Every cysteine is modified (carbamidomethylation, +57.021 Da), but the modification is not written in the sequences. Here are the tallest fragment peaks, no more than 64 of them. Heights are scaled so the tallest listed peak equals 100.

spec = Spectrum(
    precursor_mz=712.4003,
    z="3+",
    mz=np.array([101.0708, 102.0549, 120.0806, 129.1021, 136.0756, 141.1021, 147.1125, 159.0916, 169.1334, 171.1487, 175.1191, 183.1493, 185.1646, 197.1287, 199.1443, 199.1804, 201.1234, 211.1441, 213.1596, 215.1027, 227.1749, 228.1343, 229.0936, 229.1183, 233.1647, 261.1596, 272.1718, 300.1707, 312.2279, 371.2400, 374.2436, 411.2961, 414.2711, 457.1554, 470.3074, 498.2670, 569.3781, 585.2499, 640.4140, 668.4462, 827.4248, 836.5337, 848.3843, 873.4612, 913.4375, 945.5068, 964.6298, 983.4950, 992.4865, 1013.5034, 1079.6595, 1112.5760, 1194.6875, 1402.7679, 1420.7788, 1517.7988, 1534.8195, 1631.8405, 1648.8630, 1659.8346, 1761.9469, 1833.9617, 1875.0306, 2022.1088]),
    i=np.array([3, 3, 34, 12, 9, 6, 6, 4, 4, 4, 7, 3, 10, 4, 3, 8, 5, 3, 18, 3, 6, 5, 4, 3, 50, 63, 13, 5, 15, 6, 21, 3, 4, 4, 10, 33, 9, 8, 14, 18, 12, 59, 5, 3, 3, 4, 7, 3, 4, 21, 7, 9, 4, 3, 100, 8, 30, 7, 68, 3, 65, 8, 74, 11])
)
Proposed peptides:
1. LFLLNNPEDDKPVAVVVPR (99%)
Modifications: none | Explained intensity: 75% | Backbone bonds with an ion: 16 of 18 | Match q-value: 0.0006 | Stretches of unproven order: P7-E8, P12-V13
Explained peaks:
imm. E 102.0549
imm. F 120.0806
int PV-CO 169.1334
int VV-CO 171.1487
y1 175.1191
int PV 197.1287
int VV 199.1443
int LL-CO 199.1804
int LL 227.1749
int LN 228.1343
int NN 229.0936
a2 233.1647
b2 261.1596
y2 272.1718
y3 371.2400
b3 374.2436
int PEDD 457.1554
y4 470.3074
y5 569.3781
int PEDDK 585.2499
y6 640.4140
y8 836.5337
y9 964.6298
y10 1079.6595
y11 1194.6875
y13-H2O 1402.7679
y13 1420.7788
y14-NH3 1517.7988
y14 1534.8195
y15-NH3 1631.8405
y15 1648.8630
y16 1761.9469
y17 1875.0306
y18 2022.1088

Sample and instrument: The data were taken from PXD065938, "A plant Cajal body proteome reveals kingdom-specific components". The biological source of the sample is Nicotiana benthamiana. The sample: material: leaf nuclear fractions and isolated Cajal bodies; extract: fluorescence-activated sorted nuclei and particles, crosslink reversed; method: label-free, Orbitrap Exploris 480, top20 HCD; pooled peak list. Proteins were digested with trypsin. Charge deconvolution was applied to those fragments whose charge was readable.